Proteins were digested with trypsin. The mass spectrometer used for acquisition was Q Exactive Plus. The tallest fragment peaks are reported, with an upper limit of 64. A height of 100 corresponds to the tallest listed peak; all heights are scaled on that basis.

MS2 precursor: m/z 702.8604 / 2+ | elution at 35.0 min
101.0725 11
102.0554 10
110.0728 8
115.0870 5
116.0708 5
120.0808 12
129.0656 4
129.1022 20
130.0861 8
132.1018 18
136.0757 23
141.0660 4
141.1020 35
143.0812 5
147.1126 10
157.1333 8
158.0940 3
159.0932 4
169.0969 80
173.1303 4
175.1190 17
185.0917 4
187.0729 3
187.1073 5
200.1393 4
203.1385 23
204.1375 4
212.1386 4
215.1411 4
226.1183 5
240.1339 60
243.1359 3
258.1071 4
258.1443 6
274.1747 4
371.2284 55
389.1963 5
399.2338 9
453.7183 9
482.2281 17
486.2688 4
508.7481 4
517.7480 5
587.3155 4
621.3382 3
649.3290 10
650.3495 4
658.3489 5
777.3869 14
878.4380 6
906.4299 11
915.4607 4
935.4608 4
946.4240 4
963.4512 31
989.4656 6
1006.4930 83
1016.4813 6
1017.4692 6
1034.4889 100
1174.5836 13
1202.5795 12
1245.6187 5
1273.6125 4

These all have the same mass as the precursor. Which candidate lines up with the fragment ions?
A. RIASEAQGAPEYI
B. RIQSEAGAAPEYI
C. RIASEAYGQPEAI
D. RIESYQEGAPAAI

Selected: D, RIESYQEGAPAAI. Ion types: b and y; matched: 4 for A, 2 for B, 5 for C and 17 for D.

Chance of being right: 99%
Annotation:
102.0554,imm E
115.0870,internal AA-CO
129.0656,internal GA
132.1018,y1
136.0757,imm Y
141.1020,internal AP-CO
143.0812,internal AA
169.0969,internal AP
187.0729,internal EG
203.1385,y2
226.1183,internal GAP
240.1339,internal APA
258.1071,internal QE
274.1747,y3
371.2284,y4
389.1963,b6++
399.2338,b3
453.7183,b7++
482.2281,b8++
486.2688,b4
517.7480,b9++
621.3382,a5
649.3290,b5
777.3869,b6
878.4380,a7
906.4299,b7
935.4608,a8
946.4240,b8-NH3
963.4512,b8
1006.4930,a9
1016.4813,b9-H2O
1017.4692,b9-NH3
1034.4889,b9
1174.5836,a11
1202.5795,b11
1245.6187,a12
1273.6125,b12